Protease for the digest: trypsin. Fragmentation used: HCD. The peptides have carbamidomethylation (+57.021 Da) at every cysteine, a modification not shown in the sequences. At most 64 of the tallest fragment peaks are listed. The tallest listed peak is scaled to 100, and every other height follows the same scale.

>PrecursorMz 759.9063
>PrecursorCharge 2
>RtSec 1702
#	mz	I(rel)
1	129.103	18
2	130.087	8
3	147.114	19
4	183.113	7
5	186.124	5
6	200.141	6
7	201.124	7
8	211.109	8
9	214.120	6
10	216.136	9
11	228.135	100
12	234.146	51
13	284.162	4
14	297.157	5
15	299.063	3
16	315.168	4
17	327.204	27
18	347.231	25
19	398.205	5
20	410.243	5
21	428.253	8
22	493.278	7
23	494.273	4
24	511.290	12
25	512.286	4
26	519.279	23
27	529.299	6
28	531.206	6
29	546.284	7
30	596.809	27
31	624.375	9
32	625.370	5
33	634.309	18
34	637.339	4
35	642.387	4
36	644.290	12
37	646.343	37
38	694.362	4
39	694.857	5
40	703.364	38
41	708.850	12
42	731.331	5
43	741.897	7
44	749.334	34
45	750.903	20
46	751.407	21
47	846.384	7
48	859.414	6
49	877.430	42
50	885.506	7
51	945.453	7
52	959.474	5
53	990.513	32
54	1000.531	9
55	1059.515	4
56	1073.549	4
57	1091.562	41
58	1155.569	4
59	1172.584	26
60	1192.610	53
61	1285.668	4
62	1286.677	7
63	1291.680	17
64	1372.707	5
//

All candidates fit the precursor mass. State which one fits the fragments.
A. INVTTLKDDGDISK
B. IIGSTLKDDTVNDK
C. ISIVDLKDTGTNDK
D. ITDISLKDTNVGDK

INVTTLKDDGDISK, labeled A.

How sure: high, 99%
Explained peaks: 147.114 (y1) | 234.146 (y2) | 347.231 (y3) | 519.279 (y5) | 634.309 (y6) | 749.334 (y7) | 877.430 (y8) | 990.513 (y9) | 1091.562 (y10) | 546.284 (y10^2) | 1192.610 (y11) | 596.809 (y11^2) | 1291.680 (y12) | 646.343 (y12^2) | 703.364 (y13^2) | 228.135 (b2) | 327.204 (b3) | 428.253 (b4) | 529.299 (b5) | 642.387 (b6) | 885.506 (b8) | 1000.531 (b9) | 1172.584 (b11) | 1285.668 (b12) | 1372.707 (b13) | 129.103 (y1-H2O) | 130.087 (y1-NH3) | 216.136 (y2-H2O) | 731.331 (y7-H2O) | 859.414 (y8-H2O) | 1073.549 (y10-H2O) | 637.339 (y12-H2O^2) | 694.362 (y13-H2O^2) | 694.857 (y13-NH3^2) | 211.109 (b2-NH3) | 410.243 (b4-H2O) | 511.290 (b5-H2O) | 624.375 (b6-H2O) | 200.141 (a2) | 750.903 (p-H2O^2) | 183.113 (int. VT-H2O) | 186.124 (int. NV-CO) | 201.124 (int. VT) | 214.120 (int. NV) | 297.157 (int. NVT-H2O) | 315.168 (int. NVT) | 751.407 (p-H2O^2 iso1) | 1286.677 (b12 iso1)